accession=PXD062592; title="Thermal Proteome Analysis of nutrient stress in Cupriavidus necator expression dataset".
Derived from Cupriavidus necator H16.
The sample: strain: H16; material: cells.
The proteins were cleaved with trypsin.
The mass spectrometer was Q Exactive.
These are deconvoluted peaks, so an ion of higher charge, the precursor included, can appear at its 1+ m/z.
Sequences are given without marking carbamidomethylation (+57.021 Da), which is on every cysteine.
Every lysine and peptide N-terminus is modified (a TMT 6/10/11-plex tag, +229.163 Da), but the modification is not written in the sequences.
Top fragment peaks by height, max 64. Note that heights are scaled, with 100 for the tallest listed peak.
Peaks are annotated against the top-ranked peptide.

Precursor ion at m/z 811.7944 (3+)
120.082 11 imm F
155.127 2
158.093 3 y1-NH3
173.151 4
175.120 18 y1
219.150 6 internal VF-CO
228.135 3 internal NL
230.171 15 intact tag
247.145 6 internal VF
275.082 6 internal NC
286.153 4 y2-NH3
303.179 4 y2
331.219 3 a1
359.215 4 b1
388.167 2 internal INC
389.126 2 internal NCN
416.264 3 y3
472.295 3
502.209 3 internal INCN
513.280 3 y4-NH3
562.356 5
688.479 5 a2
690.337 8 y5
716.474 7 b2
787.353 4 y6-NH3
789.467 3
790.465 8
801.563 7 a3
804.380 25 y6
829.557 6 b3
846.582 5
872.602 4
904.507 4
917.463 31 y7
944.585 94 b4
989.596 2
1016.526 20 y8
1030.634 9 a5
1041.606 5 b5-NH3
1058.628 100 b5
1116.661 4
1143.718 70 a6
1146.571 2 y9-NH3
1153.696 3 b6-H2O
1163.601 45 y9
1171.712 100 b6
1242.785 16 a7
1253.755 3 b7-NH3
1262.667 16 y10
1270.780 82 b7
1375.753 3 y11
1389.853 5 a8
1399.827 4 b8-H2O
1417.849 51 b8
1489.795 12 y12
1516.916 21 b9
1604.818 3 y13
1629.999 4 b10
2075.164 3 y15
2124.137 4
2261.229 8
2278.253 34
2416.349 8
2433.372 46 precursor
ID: EKLDNLVFVINCNLQR (confidence 0.99)
Mods: only the fixed ones; Elemental formula: C102[13C]8H183N27[15N]2O30S; Bonds covered: 14 of 15; From protein: Pyruvate dehydrogenase E1 component (pdhA, Q59097); Position in protein: 255-270; Species: Cupriavidus necator